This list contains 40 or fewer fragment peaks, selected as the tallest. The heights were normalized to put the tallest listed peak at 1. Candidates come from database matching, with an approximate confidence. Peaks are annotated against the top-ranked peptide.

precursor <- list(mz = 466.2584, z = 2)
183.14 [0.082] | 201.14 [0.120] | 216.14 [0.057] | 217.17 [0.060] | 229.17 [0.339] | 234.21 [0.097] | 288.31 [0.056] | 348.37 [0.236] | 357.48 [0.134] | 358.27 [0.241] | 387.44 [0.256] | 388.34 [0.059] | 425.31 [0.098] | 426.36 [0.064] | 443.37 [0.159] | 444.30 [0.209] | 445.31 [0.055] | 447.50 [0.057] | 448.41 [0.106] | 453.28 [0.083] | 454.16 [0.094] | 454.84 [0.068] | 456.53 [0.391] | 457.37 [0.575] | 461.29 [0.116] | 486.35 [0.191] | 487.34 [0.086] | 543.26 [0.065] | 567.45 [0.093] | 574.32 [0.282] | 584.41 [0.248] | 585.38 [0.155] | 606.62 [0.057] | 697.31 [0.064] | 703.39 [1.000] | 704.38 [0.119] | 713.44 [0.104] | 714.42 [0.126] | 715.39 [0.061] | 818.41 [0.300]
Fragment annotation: 234.21 -> y2; 348.37 -> y3; 461.29 -> y4; 574.32 -> y5; 703.39 -> y6; 818.41 -> y7; 229.17 -> b2; 358.27 -> b3; 584.41 -> b5; 216.14 -> y2-H2O; 217.17 -> y2-NH3; 444.30 -> y4-NH3; 453.28 -> b4-H2O; 201.14 -> a2; 443.37 -> y4-H2O or a4; 457.37 -> precursor-H2O++; 445.31 -> y4-NH3 isotope; 704.38 -> y6 isotope
Match: IDEILNSK (prob. 0.99)
Modified residues: none | Molecular formula: C40H70N10O15 | Backbone bonds with an ion: 6 of 7 | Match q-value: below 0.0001 | Precursor neutral mass: 930.502 Da | Order taken from the database: S7-K8

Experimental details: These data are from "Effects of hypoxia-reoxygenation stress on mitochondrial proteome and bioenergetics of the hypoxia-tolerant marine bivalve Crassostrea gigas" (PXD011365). The sample analysed here came from Magallana gigas. Gill mitochondria isolated; total proteins separated by 1D PAGE and in-gel trypsin digested (LTQ Orbitrap Classic), or phosphoproteins enriched with Pro-Q Diamond, short 1D PAGE cleanup, in-gel digestion, StageTips; C18 nanoLC, data-dependent CID MS/MS on LTQ Orbitrap Velos. Experimental condition: material: gill mitochondria; extract: phosphoprotein-enriched mitochondrial proteins. The sample was digested using trypsin. Fragment m/z values are accurate only to about 0.5.